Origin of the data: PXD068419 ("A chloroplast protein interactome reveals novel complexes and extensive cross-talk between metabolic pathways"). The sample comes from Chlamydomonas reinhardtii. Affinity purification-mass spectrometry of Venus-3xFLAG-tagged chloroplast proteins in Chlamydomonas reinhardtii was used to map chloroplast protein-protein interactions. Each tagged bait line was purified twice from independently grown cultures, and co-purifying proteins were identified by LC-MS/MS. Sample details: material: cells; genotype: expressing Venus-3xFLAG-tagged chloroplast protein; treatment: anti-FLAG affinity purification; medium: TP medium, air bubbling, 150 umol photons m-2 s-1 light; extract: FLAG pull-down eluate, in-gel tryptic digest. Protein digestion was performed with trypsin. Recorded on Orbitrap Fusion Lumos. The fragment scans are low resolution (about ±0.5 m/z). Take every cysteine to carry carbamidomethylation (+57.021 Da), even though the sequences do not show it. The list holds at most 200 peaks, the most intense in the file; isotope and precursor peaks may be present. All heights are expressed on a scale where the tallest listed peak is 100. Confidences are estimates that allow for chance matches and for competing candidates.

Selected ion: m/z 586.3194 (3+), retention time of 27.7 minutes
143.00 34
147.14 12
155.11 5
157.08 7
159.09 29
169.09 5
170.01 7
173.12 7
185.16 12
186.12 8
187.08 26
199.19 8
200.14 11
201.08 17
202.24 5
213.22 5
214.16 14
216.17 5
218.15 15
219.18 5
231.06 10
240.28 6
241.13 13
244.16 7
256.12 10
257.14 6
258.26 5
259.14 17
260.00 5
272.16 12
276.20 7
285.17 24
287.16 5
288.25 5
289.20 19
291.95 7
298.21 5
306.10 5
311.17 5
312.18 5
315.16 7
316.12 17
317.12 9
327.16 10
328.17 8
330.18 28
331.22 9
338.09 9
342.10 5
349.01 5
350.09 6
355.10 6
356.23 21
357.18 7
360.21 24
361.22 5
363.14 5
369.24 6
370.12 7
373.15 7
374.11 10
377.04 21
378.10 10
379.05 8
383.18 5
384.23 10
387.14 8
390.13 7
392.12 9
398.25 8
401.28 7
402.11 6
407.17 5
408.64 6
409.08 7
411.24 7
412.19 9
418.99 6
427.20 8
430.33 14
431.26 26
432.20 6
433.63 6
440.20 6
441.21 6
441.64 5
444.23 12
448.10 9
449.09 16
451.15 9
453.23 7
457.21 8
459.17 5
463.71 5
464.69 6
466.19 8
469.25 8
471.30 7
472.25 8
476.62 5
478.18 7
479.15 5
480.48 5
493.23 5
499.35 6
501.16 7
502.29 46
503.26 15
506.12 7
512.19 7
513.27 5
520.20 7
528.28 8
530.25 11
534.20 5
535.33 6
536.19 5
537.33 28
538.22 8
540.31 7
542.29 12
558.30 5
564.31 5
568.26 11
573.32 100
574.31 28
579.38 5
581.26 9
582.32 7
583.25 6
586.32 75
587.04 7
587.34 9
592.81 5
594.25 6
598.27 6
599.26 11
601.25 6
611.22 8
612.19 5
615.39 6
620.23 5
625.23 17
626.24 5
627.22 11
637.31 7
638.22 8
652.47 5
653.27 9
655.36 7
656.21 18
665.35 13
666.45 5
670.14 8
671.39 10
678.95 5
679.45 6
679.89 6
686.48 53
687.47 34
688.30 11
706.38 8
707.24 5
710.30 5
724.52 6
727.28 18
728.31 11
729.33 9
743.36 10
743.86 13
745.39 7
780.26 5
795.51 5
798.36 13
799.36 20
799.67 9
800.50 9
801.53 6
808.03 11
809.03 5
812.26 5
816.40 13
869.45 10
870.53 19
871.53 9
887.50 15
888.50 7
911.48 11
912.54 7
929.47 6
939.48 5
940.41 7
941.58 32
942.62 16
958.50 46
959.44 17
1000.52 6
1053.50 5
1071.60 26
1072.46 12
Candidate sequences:
#1 AAEEEASKAALIAAAAAAK [99%]
Mods: none
Molecular formula: C75H129N21O27
Calculated monoisotopic mass: 1755.9367 Da
Precursor error: -0.2 ppm
Protein: Uncharacterized protein (CHLRE_03g192400v5, A0A2K3DYE4)
Protein positions: 731-749
Protein's organism: Chlamydomonas reinhardtii
Order taken from the database: S7-K8
Fragment ions:
143.00,b(2)
147.14,y(1)
200.14,y(2)-H2O
201.08,y(2)-NH3 or b(4)²⁺
218.15,y(2)
244.16,a(3)
272.16,b(3)
289.20,y(3)
360.21,y(4)
361.22,y(4) isotope
431.26,y(5)
432.20,y(5) isotope
444.23,b(9)²⁺
502.29,y(6)
503.26,y(6) isotope
530.25,b(5)
573.32,y(7)
574.31,y(7) isotope
601.25,b(6)
686.48,y(8)
743.36,y(16)²⁺
798.36,b(8)-H2O
808.03,y(17)²⁺
816.40,b(8)
870.53,y(10)
871.53,y(10) isotope
887.50,b(9)
888.50,b(9) isotope
941.58,y(11)
942.62,y(11) isotope
958.50,b(10)
959.44,b(10) isotope
1071.60,b(11)
1072.46,b(11) isotope